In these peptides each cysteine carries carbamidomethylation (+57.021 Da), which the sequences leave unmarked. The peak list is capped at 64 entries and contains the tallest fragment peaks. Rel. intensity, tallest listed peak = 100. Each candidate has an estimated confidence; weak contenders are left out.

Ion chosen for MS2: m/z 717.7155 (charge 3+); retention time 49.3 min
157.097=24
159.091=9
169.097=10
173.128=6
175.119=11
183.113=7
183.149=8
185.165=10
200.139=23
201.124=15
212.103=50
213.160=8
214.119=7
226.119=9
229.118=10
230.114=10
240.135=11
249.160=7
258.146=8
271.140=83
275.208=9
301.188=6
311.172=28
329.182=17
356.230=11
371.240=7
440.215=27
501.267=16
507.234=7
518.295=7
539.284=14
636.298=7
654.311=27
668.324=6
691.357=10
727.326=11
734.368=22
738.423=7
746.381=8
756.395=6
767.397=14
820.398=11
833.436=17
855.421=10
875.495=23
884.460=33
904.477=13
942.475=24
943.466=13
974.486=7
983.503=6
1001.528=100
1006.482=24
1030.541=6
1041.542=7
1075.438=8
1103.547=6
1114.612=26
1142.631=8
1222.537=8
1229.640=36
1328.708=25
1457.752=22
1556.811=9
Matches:
1. GVNLPNVEVDLPAVSEQDKK, very high
Modifications: none; Molecular formula: C93H155N25O33; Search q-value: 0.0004
Assigned peaks: 157.097 = b_2+, 169.097 = PA internal, 201.124 = VE-CO internal, 212.103 = PN internal, 214.119 = VN internal, 229.118 = VE internal, 240.135 = AVS-H2O internal, 258.146 = AVS internal, 271.140 = b_3+, 275.208 = y_2+, 311.172 = PNV internal, 440.215 = PNVE internal, 501.267 = y_9++, 518.295 = y_4+, 539.284 = PNVEV internal, 654.311 = PNVEVD internal, 734.368 = y_6+, 833.436 = y_7+, 884.460 = y_16++, 904.477 = y_8+, 1001.528 = y_9+, 1114.612 = y_10+, 1229.640 = y_11+, 1328.708 = y_12+, 1457.752 = y_13+, 1556.811 = y_14+

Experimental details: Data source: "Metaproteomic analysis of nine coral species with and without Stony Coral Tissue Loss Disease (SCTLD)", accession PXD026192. Conditions of this sample: organism: Meandrina meandrites; material: coral nubbin (tissue with skeleton). Digested with trypsin. Spectrometer: Orbitrap Fusion Lumos.